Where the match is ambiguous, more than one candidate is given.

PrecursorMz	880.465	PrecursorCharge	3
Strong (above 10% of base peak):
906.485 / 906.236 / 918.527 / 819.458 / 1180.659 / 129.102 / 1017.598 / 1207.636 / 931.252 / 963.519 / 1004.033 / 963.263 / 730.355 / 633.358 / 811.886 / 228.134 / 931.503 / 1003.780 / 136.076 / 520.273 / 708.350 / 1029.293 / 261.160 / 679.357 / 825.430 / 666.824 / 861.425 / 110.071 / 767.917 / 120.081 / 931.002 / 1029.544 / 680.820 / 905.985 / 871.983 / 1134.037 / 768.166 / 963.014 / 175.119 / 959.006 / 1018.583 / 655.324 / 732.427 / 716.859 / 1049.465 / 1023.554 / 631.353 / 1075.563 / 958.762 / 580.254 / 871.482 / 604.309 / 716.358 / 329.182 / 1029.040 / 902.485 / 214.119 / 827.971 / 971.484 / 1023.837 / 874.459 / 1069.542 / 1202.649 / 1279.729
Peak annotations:
m/z 261.160: y3 +GGK
m/z 520.273: y6 +GTT
m/z 633.358: y7 +L
m/z 732.427: y8 +V
m/z 819.458: y9 +S
m/z 918.527: y10 +V
m/z 1017.598: y11 +V
m/z 1180.659: y12 +Y
m/z 1279.729: y13 +V
m/z 580.254: b4
m/z 708.350: b5 +K
m/z 680.820: b11(2+)
m/z 730.355: b12(2+) +V
m/z 811.886: b13(2+) +Y
m/z 861.425: b14(2+) +V
m/z 129.102: y1-H2O
m/z 874.459: parent-H2O(3+)
m/z 120.081: immonium F
m/z 136.076: immonium Y
First choice: MREYKPYTSGFVYVVSVLGTTGGK (confidence 90%)
Formula: C121H187N29O35S; Intensity explained: 36%; Bond coverage: 11 of 23; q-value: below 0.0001; From protein: Tryptophan synthase alpha chain (trpA, B2ULH0); Precursor neutral mass: 2638.373 Da

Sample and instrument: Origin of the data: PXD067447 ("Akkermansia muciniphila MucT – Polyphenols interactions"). Organism(s): Akkermansia muciniphila ATCC BAA-835. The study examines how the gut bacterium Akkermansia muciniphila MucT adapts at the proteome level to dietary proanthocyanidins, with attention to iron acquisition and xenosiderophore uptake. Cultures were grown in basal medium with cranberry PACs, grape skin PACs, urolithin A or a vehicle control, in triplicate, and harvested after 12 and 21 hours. Experimental condition: strain: MucT (ATCC BAA-835); material: cells; medium: basal medium; treatment: vehicle control; time: 21 h. The peptides come from proteins digested with trypsin. Instrument: Orbitrap Exploris 480; fragmentation: HCD.